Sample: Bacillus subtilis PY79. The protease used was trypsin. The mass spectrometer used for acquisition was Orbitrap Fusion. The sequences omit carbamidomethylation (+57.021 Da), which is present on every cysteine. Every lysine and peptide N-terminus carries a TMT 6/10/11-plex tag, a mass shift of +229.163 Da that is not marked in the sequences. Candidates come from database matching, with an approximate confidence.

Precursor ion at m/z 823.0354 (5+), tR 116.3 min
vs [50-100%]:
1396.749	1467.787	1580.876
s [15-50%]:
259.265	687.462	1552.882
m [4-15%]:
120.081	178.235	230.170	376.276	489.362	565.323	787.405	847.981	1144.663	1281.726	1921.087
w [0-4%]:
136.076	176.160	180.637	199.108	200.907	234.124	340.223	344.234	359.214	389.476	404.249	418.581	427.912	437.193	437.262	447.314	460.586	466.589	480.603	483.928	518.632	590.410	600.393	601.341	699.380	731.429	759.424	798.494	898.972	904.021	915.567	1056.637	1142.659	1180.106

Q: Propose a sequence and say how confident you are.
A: EIEADKHDAIILNFANPDM(ox)VGHSGM(ox)VEPTIK, 99%

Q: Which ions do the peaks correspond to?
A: Imm-F (120.081) | int(PT) (199.108) | intact tag (230.170) | y4^2+ (344.234) | b1 (359.214) | y1 (376.276) | b7^3+ (427.912) | y2 (489.362) | b11^3+ (565.323) | y3 (590.410) | b3 (601.341) | y4 (687.462) | b5 (787.405) | y5-18 (798.494) | b12^2+ (904.021) | y6 (915.567) | y9-64 (1142.659) | b6 (1144.663) | b7 (1281.726) | b8 (1396.749) | b9 (1467.787) | a10 (1552.882) | b10 (1580.876) | b13 (1921.087)

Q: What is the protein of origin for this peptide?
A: 2,3-bisphosphoglycerate-independent phosphoglycerate mutase (gpmI, P39773), residues 386 to 416.